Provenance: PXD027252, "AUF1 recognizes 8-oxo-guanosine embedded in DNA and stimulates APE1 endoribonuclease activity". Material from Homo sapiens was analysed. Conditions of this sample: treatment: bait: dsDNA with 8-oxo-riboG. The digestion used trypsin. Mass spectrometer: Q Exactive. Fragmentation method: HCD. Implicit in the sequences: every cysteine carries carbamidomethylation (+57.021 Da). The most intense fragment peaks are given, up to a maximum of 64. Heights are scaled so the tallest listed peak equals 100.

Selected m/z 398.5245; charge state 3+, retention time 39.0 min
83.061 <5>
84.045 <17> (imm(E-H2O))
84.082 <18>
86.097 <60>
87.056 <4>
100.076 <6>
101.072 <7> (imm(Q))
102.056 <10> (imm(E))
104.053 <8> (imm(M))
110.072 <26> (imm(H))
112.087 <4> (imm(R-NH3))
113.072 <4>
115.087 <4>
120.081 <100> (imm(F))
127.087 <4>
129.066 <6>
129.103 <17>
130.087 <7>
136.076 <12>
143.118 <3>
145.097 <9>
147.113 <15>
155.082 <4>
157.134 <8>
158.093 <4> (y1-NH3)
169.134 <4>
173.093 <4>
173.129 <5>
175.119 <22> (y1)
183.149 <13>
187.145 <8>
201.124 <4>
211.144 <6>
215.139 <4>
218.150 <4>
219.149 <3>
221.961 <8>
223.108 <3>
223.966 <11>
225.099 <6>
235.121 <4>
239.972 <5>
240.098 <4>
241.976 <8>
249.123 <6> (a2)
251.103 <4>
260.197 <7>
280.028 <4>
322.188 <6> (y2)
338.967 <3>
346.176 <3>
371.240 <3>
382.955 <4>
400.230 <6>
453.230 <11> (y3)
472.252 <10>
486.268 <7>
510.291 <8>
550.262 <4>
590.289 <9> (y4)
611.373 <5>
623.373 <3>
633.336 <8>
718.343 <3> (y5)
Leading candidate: FEQAQHMFR (99%)
Mods: none
Chemical formula: C53H76N16O14S
Calculated monoisotopic mass: 1192.5448 Da
Backbone bonds with an ion: 5 of 8
Protein: Partitioning defective 3 homolog (PARD3, Q8TEW0)
Residues: 337-345
Precursor neutral mass: 1192.552 Da
Order taken from the database: F1-A4